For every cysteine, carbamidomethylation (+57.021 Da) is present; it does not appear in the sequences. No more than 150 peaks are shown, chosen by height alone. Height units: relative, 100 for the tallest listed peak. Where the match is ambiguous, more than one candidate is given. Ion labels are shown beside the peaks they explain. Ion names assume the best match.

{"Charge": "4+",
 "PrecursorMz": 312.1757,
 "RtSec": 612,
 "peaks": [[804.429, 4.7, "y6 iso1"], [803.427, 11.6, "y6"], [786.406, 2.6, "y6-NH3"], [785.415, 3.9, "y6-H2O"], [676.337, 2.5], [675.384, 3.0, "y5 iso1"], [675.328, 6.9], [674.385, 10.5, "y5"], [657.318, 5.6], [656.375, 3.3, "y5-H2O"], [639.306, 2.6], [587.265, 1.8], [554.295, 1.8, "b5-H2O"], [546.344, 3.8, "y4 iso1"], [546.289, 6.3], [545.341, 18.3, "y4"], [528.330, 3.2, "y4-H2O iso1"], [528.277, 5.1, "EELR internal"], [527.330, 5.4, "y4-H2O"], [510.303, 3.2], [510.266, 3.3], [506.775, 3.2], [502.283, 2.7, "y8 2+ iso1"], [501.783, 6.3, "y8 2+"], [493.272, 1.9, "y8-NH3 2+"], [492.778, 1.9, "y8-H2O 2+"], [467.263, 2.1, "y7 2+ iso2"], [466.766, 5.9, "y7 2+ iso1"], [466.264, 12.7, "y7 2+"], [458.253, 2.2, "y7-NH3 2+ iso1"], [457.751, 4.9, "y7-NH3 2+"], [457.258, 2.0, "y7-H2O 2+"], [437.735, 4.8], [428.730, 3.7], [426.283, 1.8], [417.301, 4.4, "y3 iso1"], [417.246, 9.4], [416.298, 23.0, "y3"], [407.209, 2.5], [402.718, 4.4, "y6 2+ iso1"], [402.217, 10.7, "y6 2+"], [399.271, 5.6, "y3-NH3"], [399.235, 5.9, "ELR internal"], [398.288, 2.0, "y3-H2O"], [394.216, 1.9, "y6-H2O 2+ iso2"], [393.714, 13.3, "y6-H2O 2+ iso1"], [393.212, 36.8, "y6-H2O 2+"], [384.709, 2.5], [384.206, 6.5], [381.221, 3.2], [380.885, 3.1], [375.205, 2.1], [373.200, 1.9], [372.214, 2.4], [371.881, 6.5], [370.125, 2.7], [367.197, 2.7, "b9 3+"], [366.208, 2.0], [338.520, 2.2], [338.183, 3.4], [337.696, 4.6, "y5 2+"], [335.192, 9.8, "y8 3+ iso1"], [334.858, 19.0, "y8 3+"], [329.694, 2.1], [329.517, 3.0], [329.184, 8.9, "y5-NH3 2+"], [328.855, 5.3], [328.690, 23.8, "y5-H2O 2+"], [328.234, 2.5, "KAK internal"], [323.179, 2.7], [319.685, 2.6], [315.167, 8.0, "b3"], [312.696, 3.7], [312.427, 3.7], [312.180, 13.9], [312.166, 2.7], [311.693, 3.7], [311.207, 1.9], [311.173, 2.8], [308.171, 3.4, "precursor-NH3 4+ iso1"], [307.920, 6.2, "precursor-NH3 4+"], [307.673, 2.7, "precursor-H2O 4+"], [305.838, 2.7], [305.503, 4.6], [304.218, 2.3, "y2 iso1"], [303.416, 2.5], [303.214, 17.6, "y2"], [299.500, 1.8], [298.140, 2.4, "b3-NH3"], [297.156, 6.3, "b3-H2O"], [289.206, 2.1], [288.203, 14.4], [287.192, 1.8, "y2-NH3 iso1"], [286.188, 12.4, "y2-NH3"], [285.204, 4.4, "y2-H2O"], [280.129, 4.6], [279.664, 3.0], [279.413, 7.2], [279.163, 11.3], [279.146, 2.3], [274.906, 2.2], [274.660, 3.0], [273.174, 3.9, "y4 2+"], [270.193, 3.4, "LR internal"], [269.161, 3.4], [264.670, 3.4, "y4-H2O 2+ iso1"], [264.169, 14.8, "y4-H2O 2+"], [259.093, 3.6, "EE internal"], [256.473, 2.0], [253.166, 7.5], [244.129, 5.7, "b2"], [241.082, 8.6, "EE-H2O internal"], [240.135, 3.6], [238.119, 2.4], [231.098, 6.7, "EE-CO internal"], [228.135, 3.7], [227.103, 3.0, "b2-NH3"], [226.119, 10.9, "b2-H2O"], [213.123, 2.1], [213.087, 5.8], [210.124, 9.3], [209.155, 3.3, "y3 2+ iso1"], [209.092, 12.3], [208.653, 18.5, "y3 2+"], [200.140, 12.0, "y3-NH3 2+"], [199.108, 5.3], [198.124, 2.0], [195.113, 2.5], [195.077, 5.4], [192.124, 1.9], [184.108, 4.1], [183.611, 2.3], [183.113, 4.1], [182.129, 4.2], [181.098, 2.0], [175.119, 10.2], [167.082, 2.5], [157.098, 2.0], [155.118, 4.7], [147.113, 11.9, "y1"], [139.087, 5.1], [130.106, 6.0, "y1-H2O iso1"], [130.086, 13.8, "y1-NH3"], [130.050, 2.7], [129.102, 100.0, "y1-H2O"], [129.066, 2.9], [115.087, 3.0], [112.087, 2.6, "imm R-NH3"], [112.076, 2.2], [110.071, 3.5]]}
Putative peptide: DKAKEEELRK
Probability: 99%
Share of listed intensity explained: 64%
Precursor neutral mass: 1244.674 Da
Residues the ladder does not order: D1-K2

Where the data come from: The biological source of the sample is Homo sapiens. Conditions of this sample: clinical group: histologically normal; time: adult; material: retina; extract: SDS-PAGE gel protein fractionation; method: gel fractionation, LTQ Orbitrap Elite; fraction: 16. The digestion used trypsin. Fragmentation = HCD.